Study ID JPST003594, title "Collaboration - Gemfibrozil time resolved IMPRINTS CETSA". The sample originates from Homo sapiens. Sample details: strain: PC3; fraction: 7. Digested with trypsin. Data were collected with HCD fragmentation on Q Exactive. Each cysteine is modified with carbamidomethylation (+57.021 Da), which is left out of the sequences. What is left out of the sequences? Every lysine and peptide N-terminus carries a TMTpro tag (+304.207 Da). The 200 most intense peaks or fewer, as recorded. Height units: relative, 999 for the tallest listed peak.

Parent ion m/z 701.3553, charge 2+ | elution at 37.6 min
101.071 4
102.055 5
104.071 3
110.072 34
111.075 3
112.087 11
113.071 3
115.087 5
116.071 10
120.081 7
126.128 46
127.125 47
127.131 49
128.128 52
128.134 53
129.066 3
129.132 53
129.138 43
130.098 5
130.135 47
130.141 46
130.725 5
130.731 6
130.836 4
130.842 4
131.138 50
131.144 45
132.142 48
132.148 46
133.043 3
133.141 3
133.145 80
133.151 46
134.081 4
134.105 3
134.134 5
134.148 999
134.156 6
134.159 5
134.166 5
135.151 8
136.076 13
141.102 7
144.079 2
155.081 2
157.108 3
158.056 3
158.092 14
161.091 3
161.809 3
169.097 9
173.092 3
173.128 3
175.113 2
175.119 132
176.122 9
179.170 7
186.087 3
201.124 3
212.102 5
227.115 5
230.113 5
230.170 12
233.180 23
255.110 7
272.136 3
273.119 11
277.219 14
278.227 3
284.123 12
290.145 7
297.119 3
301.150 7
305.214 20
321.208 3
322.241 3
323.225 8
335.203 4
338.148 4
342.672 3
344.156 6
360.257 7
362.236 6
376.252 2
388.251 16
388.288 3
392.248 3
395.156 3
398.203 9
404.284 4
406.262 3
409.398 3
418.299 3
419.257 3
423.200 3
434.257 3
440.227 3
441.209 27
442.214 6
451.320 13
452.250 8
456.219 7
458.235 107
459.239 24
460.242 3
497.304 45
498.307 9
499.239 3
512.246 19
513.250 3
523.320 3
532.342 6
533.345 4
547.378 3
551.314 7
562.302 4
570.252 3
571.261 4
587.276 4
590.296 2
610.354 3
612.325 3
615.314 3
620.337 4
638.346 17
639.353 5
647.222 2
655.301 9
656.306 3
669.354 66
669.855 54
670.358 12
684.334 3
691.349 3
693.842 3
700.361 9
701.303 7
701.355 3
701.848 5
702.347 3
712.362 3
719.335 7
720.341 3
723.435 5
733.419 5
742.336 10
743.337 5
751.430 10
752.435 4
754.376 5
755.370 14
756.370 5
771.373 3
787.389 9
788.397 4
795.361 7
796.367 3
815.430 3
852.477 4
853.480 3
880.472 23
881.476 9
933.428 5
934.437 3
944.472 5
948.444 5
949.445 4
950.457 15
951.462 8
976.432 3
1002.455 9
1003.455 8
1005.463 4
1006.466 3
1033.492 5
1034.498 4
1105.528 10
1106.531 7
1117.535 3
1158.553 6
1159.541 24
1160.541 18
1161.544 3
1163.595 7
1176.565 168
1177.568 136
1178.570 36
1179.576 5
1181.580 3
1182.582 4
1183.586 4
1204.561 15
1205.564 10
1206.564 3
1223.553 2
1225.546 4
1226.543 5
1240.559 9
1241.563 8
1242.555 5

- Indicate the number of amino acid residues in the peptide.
  The peptide is 9 residues long.

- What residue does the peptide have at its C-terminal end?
  Arginine, symbol R.

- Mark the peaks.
  134.148 (reporter ion) | 175.119 (y1) | 458.235 (y4) | 133.145 (reporter ion) | 669.354 (p-CH4SO²⁺) | 669.855 (p-CH4SO²⁺ isotope) | 128.134 (reporter ion) | 129.132 (reporter ion) | 128.128 (reporter ion) | 131.138 (reporter ion) | 127.131 (reporter ion) | 132.142 (reporter ion) | 130.135 (reporter ion) | 127.125 (reporter ion) | 133.151 (reporter ion) | 130.141 (reporter ion) | 132.148 (reporter ion) | 126.128 (reporter ion) | 131.144 (reporter ion) | 129.138 (reporter ion) | 441.209 (y4-NH3) | 459.239 (y4 isotope) | 880.472 (b5-CH4SO) | 305.214 (tag ion) | 638.346 (b3-CH4SO) | 950.457 (y8) | 158.092 (y1-NH3) | 136.076 (imm(Y)) | 670.358 (p-CH4SO²⁺ 2nd isotope) | 284.123 (int PAD) | 112.087 (imm(R-NH3)) | 273.119 (y2-NH3) | 751.430 (b4-CH4SO) | 881.476 (b5-CH4SO isotope) | 787.389 (y7) | 176.122 (y1 isotope) | 951.462 (y8 isotope) | 452.250 (b1) | 135.151 (reporter ion) | 551.314 (b2-CH4SO) | 1163.595 (b8-CH4SO) | 290.145 (y2) | 344.156 (y3-NH3) | 442.214 (y4-NH3 isotope) | 134.156 (reporter ion) | 933.428 (y8-NH3) | 102.055 (imm(E)) | 134.159 (reporter ion) | 639.353 (b3-CH4SO isotope) | 944.472 (b5) | 587.276 (y5) | 752.435 (b4-CH4SO isotope) | 788.397 (y7 isotope) | 615.314 (b2) | 684.334 (b3-H2O) | 133.141 (reporter ion) | 157.108 (y1-H2O) | 460.242 (y4 2nd isotope) | 701.355 (p²⁺) | 272.136 (y2-H2O) | 934.437 (y8-NH3 isotope) | 440.227 (y4-H2O) | 570.252 (y5-NH3) | 815.430 (b4)

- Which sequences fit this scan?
  M[+15.9949]YSIEPADR
Est. probability: 0.99